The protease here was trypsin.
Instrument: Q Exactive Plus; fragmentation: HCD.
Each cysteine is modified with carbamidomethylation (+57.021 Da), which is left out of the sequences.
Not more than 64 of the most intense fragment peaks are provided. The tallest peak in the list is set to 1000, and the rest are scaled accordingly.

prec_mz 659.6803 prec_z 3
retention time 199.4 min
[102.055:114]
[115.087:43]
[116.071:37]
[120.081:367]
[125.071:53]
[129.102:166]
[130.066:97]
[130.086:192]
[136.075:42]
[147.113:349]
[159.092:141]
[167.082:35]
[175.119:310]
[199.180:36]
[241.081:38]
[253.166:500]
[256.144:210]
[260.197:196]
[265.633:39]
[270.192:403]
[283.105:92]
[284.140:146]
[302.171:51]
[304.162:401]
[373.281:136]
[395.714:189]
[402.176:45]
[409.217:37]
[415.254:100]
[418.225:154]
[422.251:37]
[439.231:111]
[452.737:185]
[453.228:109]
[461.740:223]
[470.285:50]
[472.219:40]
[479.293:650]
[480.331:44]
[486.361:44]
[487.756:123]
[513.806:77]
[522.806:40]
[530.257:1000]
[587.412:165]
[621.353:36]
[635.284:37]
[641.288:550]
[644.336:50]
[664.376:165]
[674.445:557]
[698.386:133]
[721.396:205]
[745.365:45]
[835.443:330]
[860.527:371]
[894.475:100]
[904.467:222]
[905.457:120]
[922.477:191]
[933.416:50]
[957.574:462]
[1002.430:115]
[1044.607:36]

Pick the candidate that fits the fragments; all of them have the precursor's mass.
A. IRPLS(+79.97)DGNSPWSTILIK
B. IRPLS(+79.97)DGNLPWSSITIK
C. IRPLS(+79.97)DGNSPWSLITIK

A, sequence IRPLS(+79.97)DGNSPWSTILIK.

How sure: secure, 99%
Identified fragments: 129.102: y_1-H2O | 130.086: y_1-NH3 | 147.113: y_1 | 159.092: Imm-W | 175.119: b_3-H2O++ | 253.166: b_2-NH3 | 256.144: int PW-CO | 260.197: y_2 | 270.192: b_2 | 284.140: int PW | 302.171: int STI | 373.281: y_3 | 415.254: int STIL | 418.225: b_8-H3PO4++ | 422.251: y_7-NH3++ | 461.740: b_9-H3PO4++ | 470.285: y_8-H2O++ | 472.219: int PWST | 479.293: y_8++ | 480.331: b_4 | 486.361: y_4 | 513.806: y_9-H2O++ | 522.806: y_9++ | 587.412: y_5 | 664.376: b_6-H3PO4 | 674.445: y_6 | 698.386: int PWSTIL | 721.396: b_7-H3PO4 | 835.443: b_8-H3PO4 | 860.527: y_7 | 922.477: b_9-H3PO4 | 933.416: b_8 | 957.574: y_8 | 1002.430: b_9-H2O | 1044.607: y_9